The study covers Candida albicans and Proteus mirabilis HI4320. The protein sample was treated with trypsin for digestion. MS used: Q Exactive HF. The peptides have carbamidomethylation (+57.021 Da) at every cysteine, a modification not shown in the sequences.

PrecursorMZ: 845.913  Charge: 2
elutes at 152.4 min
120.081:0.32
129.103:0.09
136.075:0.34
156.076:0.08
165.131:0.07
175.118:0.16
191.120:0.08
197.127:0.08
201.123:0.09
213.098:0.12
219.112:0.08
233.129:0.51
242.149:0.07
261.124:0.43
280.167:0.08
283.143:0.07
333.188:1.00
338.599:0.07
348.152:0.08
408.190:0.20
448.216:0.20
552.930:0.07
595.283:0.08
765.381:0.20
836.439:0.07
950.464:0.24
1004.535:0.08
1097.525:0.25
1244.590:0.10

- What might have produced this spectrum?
  1) VSPYFFNAGLFN(deam)TGR (99%)

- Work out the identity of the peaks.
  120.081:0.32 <Imm-F>
129.103:0.09 <unknown>
136.075:0.34 <Imm-Y>
156.076:0.08 <unknown>
165.131:0.07 <unknown>
175.118:0.16 <y1>
191.120:0.08 <unknown>
197.127:0.08 <unknown>
201.123:0.09 <unknown>
213.098:0.12 <unknown>
219.112:0.08 <unknown>
233.129:0.51 <PY-CO internal>
242.149:0.07 <AGL internal>
261.124:0.43 <PY internal>
280.167:0.08 <unknown>
283.143:0.07 <unknown>
333.188:1.00 <y3>
338.599:0.07 <unknown>
348.152:0.08 <SPY internal>
408.190:0.20 <PYF internal>
448.216:0.20 <y4>
552.930:0.07 <unknown>
595.283:0.08 <y5>
765.381:0.20 <y7>
836.439:0.07 <y8>
950.464:0.24 <y9>
1004.535:0.08 <unknown>
1097.525:0.25 <y10>
1244.590:0.10 <y11>

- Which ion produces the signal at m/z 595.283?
  The peak at m/z 595.283 comes from y5, that is, the last 5 residues (FNTGR), charge 1+.

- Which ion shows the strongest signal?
  The m/z 333.188 peak is y3, meaning the last 3 residues (TGR), charge 1+.

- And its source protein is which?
  Orotate phosphoribosyltransferase (pyrE, B4F0W4, Proteus mirabilis), residues 30 to 44.

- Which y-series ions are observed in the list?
  y1, y3, y4, y5, y7, y8, y9, y10 and y11.